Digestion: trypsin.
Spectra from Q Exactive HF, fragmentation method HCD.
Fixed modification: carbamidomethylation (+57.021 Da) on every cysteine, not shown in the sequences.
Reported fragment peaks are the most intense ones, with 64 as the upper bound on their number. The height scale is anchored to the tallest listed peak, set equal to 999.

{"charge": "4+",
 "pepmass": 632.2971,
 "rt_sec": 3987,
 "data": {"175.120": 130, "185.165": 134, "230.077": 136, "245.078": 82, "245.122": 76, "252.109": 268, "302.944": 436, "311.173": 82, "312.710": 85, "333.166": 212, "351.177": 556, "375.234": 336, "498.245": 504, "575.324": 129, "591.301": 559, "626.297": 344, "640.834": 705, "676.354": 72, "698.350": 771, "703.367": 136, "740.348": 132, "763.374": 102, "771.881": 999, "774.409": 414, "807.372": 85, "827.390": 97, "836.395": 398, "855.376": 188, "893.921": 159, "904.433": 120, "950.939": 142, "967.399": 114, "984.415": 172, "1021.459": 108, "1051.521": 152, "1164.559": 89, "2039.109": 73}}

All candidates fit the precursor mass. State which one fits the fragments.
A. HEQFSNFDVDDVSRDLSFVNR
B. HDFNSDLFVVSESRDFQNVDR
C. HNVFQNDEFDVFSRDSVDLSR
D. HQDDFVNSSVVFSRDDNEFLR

Answer: C (HNVFQNDEFDVFSRDSVDLSR). b and y ions matched in the spectrum: 1 for A, 1 for B, 17 for C and 1 for D.

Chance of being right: 0.99
Annotation: 175.120 y1, 230.077 ND internal, 245.078 DE internal, 245.122 y2-17, 252.109 b2, 333.166 b3-18, 351.177 b3, 375.234 y3, 498.245 b4, 591.301 y10^2, 626.297 b5, 640.834 y11^2, 676.354 y6, 698.350 y12^2, 740.348 b6, 763.374 y13-17^2, 771.881 y13^2, 827.390 y14-18^2, 836.395 y14^2, 855.376 b7, 893.921 y15^2, 950.939 y16^2, 967.399 b8-17, 984.415 b8, 1164.559 y10-17